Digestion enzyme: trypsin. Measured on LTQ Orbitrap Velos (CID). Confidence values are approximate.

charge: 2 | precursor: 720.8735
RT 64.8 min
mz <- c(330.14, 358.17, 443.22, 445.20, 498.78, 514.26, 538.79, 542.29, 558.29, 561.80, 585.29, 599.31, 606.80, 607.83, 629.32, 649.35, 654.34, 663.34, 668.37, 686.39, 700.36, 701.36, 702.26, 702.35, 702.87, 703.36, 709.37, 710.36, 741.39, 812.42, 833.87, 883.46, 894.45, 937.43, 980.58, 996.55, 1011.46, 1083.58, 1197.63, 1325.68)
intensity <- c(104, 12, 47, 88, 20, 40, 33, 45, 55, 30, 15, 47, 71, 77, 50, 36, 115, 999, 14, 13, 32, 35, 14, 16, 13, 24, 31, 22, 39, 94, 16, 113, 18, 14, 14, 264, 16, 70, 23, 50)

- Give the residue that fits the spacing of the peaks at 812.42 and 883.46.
  Difference 71.04, in line with alanine (A) (residue mass 71.04).

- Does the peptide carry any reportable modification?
  Modifications to report: none.

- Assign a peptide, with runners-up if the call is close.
  RLGGDELAALSGGQP - high

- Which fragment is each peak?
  {"b14 2+": 663.34, "b10": 996.55, "b14-H2O 2+": 654.34, "b9": 883.46, "int SGGQ": 330.14, "b8": 812.42, "y5": 445.20, "b11": 1083.58, "y6": 558.29, "b14": 1325.68, "y7": 629.32, "b13 2+": 599.31, "b11 2+": 542.29, "b7": 741.39, "y8": 700.36, "b12-H2O 2+": 561.80, "b13": 1197.63, "b10 2+": 498.78, "y4": 358.17}

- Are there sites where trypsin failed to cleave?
  1, after R1.